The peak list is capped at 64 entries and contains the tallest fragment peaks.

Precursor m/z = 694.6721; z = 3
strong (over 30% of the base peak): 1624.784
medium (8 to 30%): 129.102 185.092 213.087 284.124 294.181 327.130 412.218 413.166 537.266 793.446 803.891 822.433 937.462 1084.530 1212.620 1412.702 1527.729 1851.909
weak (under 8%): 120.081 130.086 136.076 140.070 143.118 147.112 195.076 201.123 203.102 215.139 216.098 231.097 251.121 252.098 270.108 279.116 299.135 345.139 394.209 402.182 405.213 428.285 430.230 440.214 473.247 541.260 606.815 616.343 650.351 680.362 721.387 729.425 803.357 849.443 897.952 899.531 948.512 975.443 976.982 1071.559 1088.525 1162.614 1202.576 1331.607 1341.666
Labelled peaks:
147.112  y(1) +K
294.181  y(2) +F
537.266  y(4) +NE
650.351  y(5) +I
721.387  y(6) +A
822.433  y(7) +T
937.462  y(8) +D
1084.530  y(9) +F
1212.620  y(10) +K
606.815  y(10)++
1341.666  y(11) +E
1412.702  y(12) +A
1527.729  y(13) +D
1624.784  y(14) +P
897.952  y(16)++ +GL
1851.909  y(17) +G
976.982  y(18)++ +T
231.097  b(2) +ET
345.139  b(4) +GG
129.102  y(1)-H2O
130.086  y(1)-NH3
405.213  y(3)-H2O
803.891  y(14)-H2O++
213.087  b(2)-H2O
270.108  b(3)-H2O
327.130  b(4)-H2O
440.214  b(5)-H2O
203.102  a(2)
216.098  int TGG
284.124  int PDA
413.166  int PDAE
541.260  int PDAEK
120.081  Imm-F
Top hit: ETGGLPDAEKFDTAINEFK (99%)
Modified residues: none | Calculated mass: 2080.9953 Da | Cleavages seen: 17 of 18 | Precursor neutral mass: 2080.994 Da | Stretches of unproven order: N16-E17

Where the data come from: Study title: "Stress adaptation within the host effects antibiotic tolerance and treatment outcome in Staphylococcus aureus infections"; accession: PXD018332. The sample under study is from Staphylococcus aureus. Recorded for this sample: extract: insoluble protein fraction, trypsin digest. For digestion, trypsin was used. Data were collected on Q Exactive.